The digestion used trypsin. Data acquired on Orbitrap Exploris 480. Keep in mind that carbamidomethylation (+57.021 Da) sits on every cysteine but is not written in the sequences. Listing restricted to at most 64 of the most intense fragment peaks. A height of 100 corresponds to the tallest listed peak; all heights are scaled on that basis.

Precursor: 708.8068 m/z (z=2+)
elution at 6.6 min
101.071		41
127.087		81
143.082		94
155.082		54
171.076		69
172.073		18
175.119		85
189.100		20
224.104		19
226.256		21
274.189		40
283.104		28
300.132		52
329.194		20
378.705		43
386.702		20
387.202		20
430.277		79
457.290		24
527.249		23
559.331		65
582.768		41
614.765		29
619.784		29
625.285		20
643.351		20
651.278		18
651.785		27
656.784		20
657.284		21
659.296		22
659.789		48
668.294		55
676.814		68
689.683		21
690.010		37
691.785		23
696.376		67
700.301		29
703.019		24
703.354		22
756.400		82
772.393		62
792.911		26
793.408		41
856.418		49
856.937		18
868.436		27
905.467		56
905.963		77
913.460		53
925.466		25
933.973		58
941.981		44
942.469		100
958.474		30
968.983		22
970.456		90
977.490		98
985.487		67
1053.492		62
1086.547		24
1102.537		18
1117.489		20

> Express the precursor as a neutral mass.
1415.599 Da, which is the difference m/z − 1.00728 multiplied by 2.

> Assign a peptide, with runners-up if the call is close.
1. NGQM[+15.9949]NCHEGVVR | 99%

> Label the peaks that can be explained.
175.12	y1
274.19	y2
430.28	y4
696.38	y6
856.42	y7
970.46	y8
1117.49	y9
651.79	y11^2
172.07	b2
300.13	b3
1053.49	y9-CH4SO
614.77	y10-NH3^2
283.10	b3-NH3
676.81	prec-CH4SO^2
700.30	prec-NH3^2
101.07	imm Q

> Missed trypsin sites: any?
No missed cleavages.

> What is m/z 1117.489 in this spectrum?
What appears at m/z 1117.489 is y9, namely the last 9 residues (MNCHEGVVR), charge 1+.

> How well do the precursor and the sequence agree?
With a calculated m/z of 708.8090, the error comes to -3.1 ppm.